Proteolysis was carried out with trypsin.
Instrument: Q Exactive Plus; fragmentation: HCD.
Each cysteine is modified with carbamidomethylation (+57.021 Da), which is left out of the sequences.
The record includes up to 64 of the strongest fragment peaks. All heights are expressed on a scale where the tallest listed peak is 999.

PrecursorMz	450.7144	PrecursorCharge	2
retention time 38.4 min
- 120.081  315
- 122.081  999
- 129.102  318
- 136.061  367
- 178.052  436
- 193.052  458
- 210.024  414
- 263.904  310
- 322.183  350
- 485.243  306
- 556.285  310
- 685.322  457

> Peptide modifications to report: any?
None.

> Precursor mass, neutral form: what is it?
Applying (m/z − 1.00728) × 2 yields 899.414 Da.

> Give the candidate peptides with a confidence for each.
QSEAYFR (confident)

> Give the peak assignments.
120.081 imm(F); 322.183 y2; 485.243 y3; 556.285 y4; 685.322 y5

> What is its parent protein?
Pyrimidine/purine nucleotide 5'-monophosphate nucleosidase (VC_0899, Q9KTK3), residues 293 to 299.

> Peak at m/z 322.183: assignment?
You are looking at y2 at m/z 322.183, which corresponds to the last 2 residues (FR), charge 1+.

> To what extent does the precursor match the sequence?
The error is +0.6 ppm relative to the theoretical m/z of 450.7141.